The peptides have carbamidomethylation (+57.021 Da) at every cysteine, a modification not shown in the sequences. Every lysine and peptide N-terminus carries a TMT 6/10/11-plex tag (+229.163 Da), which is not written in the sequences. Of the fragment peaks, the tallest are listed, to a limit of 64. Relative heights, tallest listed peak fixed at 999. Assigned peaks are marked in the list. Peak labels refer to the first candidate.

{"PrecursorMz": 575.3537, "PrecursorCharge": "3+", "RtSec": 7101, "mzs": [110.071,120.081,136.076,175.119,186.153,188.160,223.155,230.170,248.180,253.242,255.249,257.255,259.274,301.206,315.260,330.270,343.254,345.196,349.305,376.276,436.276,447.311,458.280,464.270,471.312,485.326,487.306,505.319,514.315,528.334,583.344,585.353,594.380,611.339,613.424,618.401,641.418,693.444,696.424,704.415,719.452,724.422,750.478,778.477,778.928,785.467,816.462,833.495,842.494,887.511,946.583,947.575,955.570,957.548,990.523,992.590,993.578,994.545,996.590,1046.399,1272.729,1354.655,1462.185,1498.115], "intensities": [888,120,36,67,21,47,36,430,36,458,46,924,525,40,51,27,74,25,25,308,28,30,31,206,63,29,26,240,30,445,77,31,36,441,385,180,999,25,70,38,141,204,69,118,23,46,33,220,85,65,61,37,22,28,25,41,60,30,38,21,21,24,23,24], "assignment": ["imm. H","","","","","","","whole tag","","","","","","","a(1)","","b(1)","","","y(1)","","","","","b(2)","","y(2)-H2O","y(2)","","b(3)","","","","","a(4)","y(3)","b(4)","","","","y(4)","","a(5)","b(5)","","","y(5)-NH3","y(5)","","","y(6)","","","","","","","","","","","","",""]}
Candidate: IQGLHLNTLEK
Est. probability: 99%
Modifications: only the fixed ones | Chemical formula: C72[13C]8H136N18[15N]2O21 | Explained intensity: 52% | Bond coverage: 10 of 10 | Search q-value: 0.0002 | Protein: WSC domain-containing protein (MGAL_10B067460, A0A8B6EF31) | Protein's organism: Mytilus galloprovincialis

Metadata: The sample was sourced from Mytilus galloprovincialis. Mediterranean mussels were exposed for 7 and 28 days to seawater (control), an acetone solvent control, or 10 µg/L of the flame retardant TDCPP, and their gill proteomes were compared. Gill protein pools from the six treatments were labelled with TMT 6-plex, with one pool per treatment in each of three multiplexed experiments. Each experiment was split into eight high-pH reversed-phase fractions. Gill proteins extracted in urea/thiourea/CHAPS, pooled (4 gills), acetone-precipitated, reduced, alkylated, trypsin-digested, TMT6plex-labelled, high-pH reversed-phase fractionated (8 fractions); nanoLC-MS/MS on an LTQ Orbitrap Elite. Experimental condition: run type: fraction series; material: gills; mixed conditions: control, solvent control (acetone) and TDCPP 10 µg/L at 7 and 28 days; extract: high pH reversed-phase peptide fraction; fraction: fraction 6. The proteins underwent trypsin digestion. Mass spectrometer used: LTQ Orbitrap Elite.